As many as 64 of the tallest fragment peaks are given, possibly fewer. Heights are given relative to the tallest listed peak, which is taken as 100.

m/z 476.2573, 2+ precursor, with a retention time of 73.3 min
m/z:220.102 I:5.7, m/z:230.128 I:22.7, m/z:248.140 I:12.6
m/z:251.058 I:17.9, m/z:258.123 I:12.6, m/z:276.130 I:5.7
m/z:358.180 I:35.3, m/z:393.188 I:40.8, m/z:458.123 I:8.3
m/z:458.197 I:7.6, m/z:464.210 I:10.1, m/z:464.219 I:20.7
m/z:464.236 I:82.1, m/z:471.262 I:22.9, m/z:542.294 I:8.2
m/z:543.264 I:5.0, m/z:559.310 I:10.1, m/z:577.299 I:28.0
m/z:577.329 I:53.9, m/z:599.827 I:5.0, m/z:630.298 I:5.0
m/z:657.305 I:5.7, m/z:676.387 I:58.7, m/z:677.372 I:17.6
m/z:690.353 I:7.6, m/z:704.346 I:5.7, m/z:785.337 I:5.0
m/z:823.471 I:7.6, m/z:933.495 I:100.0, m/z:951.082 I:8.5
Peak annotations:
y(3) 393.188
y(4) 464.236
y(6) 676.387
b(2) 276.130
y(5)-H2O 559.310
b(2)-H2O 258.123
b(3)-NH3 358.180
b(4)-NH3 471.262
b(5)-NH3 542.294
a(2) 248.140
Rank 1: QFVLASMR
Probability correct: 90%
Modified residues: none
Elemental formula: C42H70N12O11S
Precursor error: -0.8 ppm
Cleavages seen: 3 of 7
Protein: Aldo-keto reductase (D915_006235, A0A4E0R8Y2)
Position in protein: 305-312
Organism: Fasciola hepatica

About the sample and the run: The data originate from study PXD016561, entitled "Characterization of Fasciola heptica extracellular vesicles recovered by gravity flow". This one is from Fasciola hepatica. Protease used: trypsin.